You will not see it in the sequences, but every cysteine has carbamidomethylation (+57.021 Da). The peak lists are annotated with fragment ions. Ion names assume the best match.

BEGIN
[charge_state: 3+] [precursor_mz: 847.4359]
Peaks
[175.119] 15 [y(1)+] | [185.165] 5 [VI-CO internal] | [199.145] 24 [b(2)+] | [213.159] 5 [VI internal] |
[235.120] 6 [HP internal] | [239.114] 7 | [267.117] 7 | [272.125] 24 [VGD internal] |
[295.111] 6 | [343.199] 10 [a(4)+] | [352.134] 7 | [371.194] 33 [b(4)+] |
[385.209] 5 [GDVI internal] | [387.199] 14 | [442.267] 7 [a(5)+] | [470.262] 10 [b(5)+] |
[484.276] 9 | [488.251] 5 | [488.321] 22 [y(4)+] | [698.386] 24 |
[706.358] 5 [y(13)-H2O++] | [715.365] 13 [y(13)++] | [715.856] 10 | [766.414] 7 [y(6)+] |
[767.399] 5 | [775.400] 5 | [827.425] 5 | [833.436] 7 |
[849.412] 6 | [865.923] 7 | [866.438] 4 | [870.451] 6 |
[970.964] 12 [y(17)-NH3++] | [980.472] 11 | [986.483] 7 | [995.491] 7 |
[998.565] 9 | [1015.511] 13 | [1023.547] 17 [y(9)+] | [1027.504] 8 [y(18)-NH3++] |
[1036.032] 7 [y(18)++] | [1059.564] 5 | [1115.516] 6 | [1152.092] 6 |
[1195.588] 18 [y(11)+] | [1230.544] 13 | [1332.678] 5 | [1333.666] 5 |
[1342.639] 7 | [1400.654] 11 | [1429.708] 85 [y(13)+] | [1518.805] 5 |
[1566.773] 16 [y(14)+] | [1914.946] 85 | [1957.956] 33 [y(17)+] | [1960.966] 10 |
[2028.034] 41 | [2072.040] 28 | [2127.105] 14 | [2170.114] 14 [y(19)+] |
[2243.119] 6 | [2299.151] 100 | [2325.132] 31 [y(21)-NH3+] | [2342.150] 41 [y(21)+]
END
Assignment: VVGDVIGK(+43.01)YHPHGDSAVYDTIVR
Confidence in the match: probable, 85%
Other contenders: another sequence or form - unlikely, 15%
Modifications: carbamylation on K8; Calculated monoisotopic mass: 2539.2819 Da; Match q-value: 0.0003; Precursor neutral mass: 2539.286 Da

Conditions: Taxon: Enterobacter cloacae. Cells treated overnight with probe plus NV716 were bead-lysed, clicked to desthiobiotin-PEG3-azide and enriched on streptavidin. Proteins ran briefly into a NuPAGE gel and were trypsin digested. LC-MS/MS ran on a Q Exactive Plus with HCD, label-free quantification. Recorded for this sample: strain: ATCC 23355; material: cell lysate; extract: streptavidin enrichment of click-labelled proteins. Proteins were subjected to digestion with trypsin. Instrument of acquisition: Q Exactive Plus. Note that fragments of known charge are reported as if singly charged.